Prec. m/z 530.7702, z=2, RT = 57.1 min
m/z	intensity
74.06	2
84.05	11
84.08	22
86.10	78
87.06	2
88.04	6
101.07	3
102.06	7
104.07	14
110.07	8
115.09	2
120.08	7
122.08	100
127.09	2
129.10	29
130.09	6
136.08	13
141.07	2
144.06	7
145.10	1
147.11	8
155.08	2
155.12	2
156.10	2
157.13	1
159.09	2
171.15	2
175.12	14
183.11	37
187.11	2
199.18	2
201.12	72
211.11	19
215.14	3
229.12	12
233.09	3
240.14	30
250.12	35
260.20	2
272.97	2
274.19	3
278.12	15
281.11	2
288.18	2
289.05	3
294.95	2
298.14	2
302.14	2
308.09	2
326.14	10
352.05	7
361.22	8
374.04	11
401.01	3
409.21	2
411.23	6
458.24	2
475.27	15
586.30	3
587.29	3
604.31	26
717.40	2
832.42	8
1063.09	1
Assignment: EVDIENSVR (prob. 99%)
Matched intensity: 41%
Bond coverage: 6 of 8
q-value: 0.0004
Species: Ixodes scapularis
Precursor neutral mass: 1059.526 Da
Order not fixed by the main ion series: E1-V2, D3-I4
Fragment annotation: 86.10 [imm. L/I]; 201.12 [a2]; 604.31 [y5]; 211.11 [b2-H2O]; 475.27 [y4]; 175.12 [y1]; 229.12 [b2]; 84.05 [imm. E-H2O]; 326.14 [b3-H2O]; 832.42 [y7]; 361.22 [y3]; 102.06 [a1]; 88.04 [imm. D]; 274.19 [y2]; 586.30 [y5-H2O]; 458.24 [y4-NH3]; 87.06 [imm. N]

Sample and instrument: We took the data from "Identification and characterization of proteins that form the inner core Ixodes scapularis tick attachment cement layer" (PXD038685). The study covers Ixodes scapularis and Oryctolagus cuniculus. The study identifies proteins forming the inner core layer of Ixodes scapularis attachment cement, aiming to find targets whose disruption would prevent tick feeding. Cement was isolated by laser-capture microdissection from cryosections of rabbit skin biopsies at sites where adult female ticks had been attached for 6 h or 24 h, and proteins were identified by LC-MS/MS, with unfed tick mouthparts used for comparison. Conditions of this sample: extract: urea protein extract, trypsin digest. Proteolytic enzyme: trypsin. Acquisition was done on Q Exactive HF.